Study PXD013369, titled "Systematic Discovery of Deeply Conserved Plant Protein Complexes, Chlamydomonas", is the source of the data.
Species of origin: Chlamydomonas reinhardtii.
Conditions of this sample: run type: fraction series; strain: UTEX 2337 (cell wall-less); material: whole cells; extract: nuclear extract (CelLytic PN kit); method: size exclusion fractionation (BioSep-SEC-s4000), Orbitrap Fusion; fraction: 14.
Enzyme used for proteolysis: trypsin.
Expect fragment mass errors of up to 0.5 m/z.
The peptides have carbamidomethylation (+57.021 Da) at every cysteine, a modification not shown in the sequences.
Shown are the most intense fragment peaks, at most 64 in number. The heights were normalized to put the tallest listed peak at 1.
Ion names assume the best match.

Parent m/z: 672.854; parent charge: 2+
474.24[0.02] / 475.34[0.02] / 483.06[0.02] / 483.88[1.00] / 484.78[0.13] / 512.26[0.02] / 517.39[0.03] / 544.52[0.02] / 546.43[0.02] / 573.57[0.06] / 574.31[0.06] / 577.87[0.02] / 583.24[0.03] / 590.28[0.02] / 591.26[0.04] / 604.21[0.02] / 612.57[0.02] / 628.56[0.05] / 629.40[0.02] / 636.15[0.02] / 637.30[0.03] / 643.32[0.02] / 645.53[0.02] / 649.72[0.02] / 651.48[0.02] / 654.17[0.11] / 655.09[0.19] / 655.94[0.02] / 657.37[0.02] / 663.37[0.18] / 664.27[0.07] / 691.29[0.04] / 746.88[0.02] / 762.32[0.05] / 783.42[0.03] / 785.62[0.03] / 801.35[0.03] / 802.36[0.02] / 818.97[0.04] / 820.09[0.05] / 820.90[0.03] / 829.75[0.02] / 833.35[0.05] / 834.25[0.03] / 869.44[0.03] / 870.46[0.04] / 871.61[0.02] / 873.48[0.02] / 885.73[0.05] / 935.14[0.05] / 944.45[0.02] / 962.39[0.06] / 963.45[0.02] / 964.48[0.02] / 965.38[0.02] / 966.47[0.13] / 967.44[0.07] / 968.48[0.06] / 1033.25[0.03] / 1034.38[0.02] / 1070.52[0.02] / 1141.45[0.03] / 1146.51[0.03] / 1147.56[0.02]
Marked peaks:
512.26	b5
583.24	b6
604.21	y6
654.17	b7
691.29	y7
762.32	y8
833.35	y9
834.25	y9 iso1
870.46	b9
871.61	b9 iso1
944.45	y10-H2O
962.39	y10
963.45	y10 iso1
1070.52	b11
1141.45	b12
1146.51	y12
1147.56	y12 iso1
Ranked matches:
* VVALEAASEEAAGK, probability 90%
PTMs: none | Formula: C57H97N15O22 | Monoisotopic mass: 1343.6933 Da | Explained intensity: 18% | Cleavages seen: 9 of 13 | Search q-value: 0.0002 | Protein: Uncharacterized protein (CHLRE_07g336750v5, A0A2K3DKA0) | Order taken from the database: A3-L4, E10-A11, G13-K14